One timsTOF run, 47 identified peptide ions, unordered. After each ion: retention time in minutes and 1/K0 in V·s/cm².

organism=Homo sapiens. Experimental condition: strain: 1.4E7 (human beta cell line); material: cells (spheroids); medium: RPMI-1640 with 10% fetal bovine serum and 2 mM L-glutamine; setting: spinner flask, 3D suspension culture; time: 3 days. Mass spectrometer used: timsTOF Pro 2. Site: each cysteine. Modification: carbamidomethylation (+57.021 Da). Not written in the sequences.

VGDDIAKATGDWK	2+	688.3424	18.8	1.008
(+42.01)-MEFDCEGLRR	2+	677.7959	27.2	0.954
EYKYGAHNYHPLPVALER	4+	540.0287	20.7	0.871
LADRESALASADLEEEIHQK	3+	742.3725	25.4	1.006
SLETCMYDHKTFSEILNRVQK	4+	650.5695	31.9	0.901
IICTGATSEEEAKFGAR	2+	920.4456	17.7	1.163
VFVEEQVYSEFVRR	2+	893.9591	34.0	1.150
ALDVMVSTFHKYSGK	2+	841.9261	28.4	1.125
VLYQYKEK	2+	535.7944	10.2	0.877
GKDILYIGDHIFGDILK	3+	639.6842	40.7	0.873
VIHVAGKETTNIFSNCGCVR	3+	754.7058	21.1	0.985
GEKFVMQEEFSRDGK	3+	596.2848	18.8	0.821
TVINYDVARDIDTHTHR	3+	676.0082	21.4	0.898
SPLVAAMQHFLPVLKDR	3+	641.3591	41.3	0.891
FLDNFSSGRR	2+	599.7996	17.8	0.905
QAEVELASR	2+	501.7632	11.9	0.819
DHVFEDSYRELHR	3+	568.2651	16.8	0.792
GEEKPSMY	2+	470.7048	10.3	0.784
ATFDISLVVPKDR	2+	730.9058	33.6	1.052
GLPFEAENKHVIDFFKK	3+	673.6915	32.1	0.909
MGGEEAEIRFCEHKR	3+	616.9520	12.6	0.848
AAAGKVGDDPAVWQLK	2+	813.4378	24.5	1.061
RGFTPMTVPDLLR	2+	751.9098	35.2	0.997
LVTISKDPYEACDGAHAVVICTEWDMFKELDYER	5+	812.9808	39.6	0.984
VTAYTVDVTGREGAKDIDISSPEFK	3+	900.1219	28.5	1.082
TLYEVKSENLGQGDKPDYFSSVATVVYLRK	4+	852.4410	33.8	1.072
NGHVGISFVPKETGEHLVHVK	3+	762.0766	20.5	1.014
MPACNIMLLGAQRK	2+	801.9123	28.6	1.055
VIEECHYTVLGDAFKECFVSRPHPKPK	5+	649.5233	27.7	0.891
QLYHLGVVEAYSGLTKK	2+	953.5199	29.2	1.208
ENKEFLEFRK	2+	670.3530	17.0	0.939
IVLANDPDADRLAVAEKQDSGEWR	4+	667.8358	27.3	0.888
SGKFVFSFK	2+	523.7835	27.7	0.842
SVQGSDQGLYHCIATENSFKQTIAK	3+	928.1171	26.2	1.118
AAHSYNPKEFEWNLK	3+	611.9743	24.8	0.898
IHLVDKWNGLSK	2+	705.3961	21.7	0.996
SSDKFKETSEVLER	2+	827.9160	14.3	1.091
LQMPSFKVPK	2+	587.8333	28.4	0.939
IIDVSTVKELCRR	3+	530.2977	23.1	0.804
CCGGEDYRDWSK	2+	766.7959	13.5	0.978
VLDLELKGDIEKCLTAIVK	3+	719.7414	40.5	0.917
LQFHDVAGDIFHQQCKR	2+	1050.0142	27.3	1.201
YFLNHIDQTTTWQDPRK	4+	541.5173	26.1	0.802
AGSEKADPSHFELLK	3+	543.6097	20.2	0.865
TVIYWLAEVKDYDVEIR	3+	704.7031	41.4	0.948
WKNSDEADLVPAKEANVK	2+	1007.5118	16.6	1.160
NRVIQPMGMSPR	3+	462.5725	15.8	0.765